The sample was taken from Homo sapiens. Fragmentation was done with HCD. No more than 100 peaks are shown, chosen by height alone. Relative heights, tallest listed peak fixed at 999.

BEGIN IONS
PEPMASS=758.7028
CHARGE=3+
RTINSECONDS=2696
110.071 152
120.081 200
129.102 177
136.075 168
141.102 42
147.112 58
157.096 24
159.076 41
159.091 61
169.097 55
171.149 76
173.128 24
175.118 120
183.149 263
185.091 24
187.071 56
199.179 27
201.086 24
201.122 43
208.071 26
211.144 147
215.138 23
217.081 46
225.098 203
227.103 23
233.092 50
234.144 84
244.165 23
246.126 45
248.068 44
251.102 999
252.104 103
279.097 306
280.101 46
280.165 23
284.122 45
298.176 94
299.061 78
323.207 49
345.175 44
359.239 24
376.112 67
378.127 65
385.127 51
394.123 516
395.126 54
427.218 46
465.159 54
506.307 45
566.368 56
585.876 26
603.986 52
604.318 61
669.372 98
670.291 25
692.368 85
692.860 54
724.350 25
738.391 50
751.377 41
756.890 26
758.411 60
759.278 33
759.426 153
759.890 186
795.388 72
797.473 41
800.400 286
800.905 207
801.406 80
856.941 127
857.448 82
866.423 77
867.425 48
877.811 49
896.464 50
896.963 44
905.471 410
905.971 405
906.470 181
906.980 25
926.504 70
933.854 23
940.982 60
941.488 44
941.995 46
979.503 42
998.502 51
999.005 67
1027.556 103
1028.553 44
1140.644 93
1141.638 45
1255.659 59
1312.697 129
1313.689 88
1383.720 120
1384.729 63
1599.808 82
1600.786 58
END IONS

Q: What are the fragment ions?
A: 175.118 [y1 +R] | 359.239 [y3 +AL] | 506.307 [y4 +F] | 669.372 [y5 +Y] | 797.473 [y6 +K] | 926.504 [y7 +E] | 1027.556 [y8 +T] | 1140.644 [y9 +L] | 1255.659 [y10 +D] | 1312.697 [y11 +G] | 1383.720 [y12 +A] | 692.368 [y12(2+)] | 756.890 [y13(2+) +E] | 1599.808 [y14 +S] | 800.400 [y14(2+)] | 856.941 [y15(2+) +L] | 905.471 [y16(2+) +P] | 940.982 [y17(2+) +A] | 998.502 [y18(2+) +D] | 279.097 [b2 +DY] | 394.123 [b3 +D] | 465.159 [b4 +A] | 896.464 [y16-H2O(2+)] | 376.112 [b3-H2O] | 251.102 [a2] | 141.102 [internal AP-CO] | 159.076 [internal DA-CO] | 169.097 [internal AP] | 173.128 [internal LS-CO] | 183.149 [internal PL-CO] | 187.071 [internal DA] | 201.086 [internal EA] | 201.122 [internal LS] | 211.144 [internal PL] | 215.138 [internal LT] | 217.081 [internal SE] | 280.165 [internal PLS-H2O] | 284.122 [internal DAP] | 298.176 [internal PLS] | 427.218 [internal PLSE] | 120.081 [immonium F] | 136.075 [immonium Y] | 252.104 [a2 13C] | 280.101 [b2 13C] | 395.126 [b3 13C] | 800.905 [y14(2+) 13C] | 801.406 [y14(2+) 13C2] | 857.448 [y15(2+) 13C] | 896.963 [y16-H2O(2+) 13C] | 905.971 [y16(2+) 13C] | 906.470 [y16(2+) 13C2] | 906.980 [y16(2+) 13C3] | 941.488 [y17(2+) 13C] | 941.995 [y17(2+) 13C2] | 999.005 [y18(2+) 13C] | 1028.553 [y8 13C] | 1141.638 [y9 13C] | 1384.729 [y12 13C]

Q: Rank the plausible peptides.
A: DYDAPLSEAGDLTEKYFALR
Confidence: near certain, 99%
Alternative assignments: -

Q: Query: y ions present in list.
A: y1, y3, y4, y5, y6, y7, y8, y9, y10, y11, y12, y13, y14, y15, y16, y17 and y18.

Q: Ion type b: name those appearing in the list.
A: b2, b3 and b4.